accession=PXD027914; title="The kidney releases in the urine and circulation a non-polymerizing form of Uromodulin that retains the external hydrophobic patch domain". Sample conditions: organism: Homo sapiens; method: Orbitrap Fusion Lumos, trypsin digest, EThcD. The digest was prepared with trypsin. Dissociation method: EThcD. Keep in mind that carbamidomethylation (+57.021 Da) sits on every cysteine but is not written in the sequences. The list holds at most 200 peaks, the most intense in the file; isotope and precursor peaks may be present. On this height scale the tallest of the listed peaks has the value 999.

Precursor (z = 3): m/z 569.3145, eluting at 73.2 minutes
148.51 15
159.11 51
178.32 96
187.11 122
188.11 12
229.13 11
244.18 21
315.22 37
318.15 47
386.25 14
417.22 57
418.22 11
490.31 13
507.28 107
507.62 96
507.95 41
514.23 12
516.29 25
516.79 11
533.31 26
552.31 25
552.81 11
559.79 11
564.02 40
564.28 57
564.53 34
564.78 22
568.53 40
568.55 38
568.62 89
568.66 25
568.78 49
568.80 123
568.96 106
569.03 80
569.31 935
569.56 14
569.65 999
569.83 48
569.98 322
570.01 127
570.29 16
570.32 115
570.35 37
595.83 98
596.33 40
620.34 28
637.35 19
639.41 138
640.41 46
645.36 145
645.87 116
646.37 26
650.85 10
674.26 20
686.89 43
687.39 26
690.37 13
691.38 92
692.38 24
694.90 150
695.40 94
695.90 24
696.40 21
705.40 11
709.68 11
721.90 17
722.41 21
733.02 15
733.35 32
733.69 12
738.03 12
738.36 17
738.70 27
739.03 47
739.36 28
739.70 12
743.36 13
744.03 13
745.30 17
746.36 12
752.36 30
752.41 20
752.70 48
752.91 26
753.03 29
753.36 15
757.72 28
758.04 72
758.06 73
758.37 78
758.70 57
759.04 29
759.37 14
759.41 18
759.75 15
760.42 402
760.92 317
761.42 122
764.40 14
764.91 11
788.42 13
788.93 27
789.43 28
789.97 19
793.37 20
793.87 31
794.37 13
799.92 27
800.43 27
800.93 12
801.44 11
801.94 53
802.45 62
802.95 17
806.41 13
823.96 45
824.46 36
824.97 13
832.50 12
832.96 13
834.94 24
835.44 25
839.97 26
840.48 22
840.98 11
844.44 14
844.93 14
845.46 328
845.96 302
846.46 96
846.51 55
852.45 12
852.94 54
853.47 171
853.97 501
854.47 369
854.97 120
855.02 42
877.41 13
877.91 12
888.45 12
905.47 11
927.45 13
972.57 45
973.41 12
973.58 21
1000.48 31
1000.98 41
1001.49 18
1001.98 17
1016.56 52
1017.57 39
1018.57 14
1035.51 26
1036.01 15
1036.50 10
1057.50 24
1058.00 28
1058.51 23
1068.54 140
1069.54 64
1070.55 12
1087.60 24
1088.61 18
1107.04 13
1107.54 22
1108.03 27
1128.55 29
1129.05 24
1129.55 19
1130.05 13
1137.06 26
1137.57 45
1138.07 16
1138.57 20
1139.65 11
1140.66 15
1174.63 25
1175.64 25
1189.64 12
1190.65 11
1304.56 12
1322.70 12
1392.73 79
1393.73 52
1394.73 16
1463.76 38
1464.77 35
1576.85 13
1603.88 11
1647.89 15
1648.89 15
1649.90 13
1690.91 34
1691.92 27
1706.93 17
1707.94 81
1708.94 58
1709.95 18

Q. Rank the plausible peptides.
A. SVMVVSADVYRPAAIK
Confidence in the match: 99%
Other contenders: none in contention

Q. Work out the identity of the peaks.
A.
* 159.11 = a2
* 187.11 = b2
* 188.11 = b2 13C
* 244.18 = z2
* 315.22 = z3
* 318.15 = b3
* 386.25 = z4
* 417.22 = b4
* 418.22 = b4 13C
* 507.28 = y14^3+
* 507.62 = y14^3+ 13C
* 507.95 = y14^3+ 13C2
* 516.29 = b5
* 516.79 = y9^2+
* 533.31 = c5
* 552.31 = y10^2+
* 552.81 = y10^2+ 13C
* 569.31 = prec^3+
* 569.65 = prec^3+ 13C
* 569.98 = prec^3+ 13C2
* 595.83 = y11^2+
* 596.33 = y11^2+ 13C
* 620.34 = c6
* 637.35 = z12^2+
* 639.41 = z6
* 640.41 = z6+H
* 645.36 = y12^2+
* 645.87 = y12^2+ 13C
* 646.37 = y12^2+ 13C2
* 686.89 = z13^2+
* 687.39 = z13^2+ 13C
* 690.37 = c7-H
* 691.38 = c7
* 692.38 = c7 13C
* 694.90 = y13^2+
* 695.40 = y13^2+ 13C
* 695.90 = y13^2+ 13C2
* 696.40 = y13^2+ 13C3
* 752.41 = z14^2+
* 752.91 = z14^2+ 13C
* 760.42 = y14^2+
* 760.92 = y14^2+ 13C
* 761.42 = y14^2+ 13C2
* 788.93 = c15^2+
* 789.43 = c15^2+ 13C
* 801.94 = z15^2+
* 802.45 = z15^2+ 13C
* 802.95 = z15^2+ 13C2
* 806.41 = c8
* 853.47 = prec^2+
* 888.45 = b9
* 905.47 = c9
* 1016.56 = z9
* 1017.57 = z9+H
* 1018.57 = z9+H 13C
* 1068.54 = c10
* 1069.54 = c10 13C
* 1070.55 = c10 13C2
* 1087.60 = z10
* 1088.61 = z10+H
* 1174.63 = z11
* 1175.64 = z11+H
* 1190.65 = y11
* 1392.73 = c13
* 1393.73 = c13 13C
* 1394.73 = c13 13C2
* 1463.76 = c14
* 1464.77 = c14 13C
* 1576.85 = c15
* 1603.88 = z15+H